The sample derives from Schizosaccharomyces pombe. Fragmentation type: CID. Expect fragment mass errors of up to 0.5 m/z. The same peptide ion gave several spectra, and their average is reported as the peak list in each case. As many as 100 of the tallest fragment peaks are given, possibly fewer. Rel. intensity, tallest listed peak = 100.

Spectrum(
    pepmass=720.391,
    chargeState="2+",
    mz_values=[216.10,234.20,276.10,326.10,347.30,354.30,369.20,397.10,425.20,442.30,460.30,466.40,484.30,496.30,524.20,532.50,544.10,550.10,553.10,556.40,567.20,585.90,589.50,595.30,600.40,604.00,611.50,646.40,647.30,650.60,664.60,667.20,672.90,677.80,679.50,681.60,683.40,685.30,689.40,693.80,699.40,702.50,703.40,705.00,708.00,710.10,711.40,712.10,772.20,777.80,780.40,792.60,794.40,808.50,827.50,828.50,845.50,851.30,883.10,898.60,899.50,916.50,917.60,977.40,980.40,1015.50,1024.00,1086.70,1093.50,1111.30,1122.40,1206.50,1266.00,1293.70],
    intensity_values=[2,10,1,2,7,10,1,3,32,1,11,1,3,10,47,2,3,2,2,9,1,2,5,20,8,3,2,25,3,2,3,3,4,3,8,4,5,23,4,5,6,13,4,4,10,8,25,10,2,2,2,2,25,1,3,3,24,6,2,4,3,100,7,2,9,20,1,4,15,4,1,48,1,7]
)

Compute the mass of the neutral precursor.
Neutral mass = 2 × (m/z − 1.00728) = 1438.767 Da.

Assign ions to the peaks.
y2 (234.20) | y3 (347.30) | y4 (460.30) | y6 (646.40) | y8 (845.50) | y9 (916.50) | y10 (1015.50) | y11 (1086.70) | y12^2+ (600.40) | b3 (354.30) | b4 (425.20) | b5 (524.20) | b6 (595.30) | b8 (794.40) | b9 (851.30) | b10 (980.40) | b11 (1093.50) | b12 (1206.50) | b13 (1293.70) | y7-H2O (699.40) | y8-H2O (827.50) | y8-NH3 (828.50) | y9-H2O (898.60) | a3 (326.10) | a5 (496.30) | precursor-H2O^2+ (711.40) | y6 isotope (647.30) | y9 isotope (917.60)

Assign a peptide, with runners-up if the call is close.
Q(pyro)ELAVAQAGELISK 0.99

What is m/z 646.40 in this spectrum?
The annotation at m/z 646.40 is y6, which stands for the last 6 residues (GELISK), charge 1+.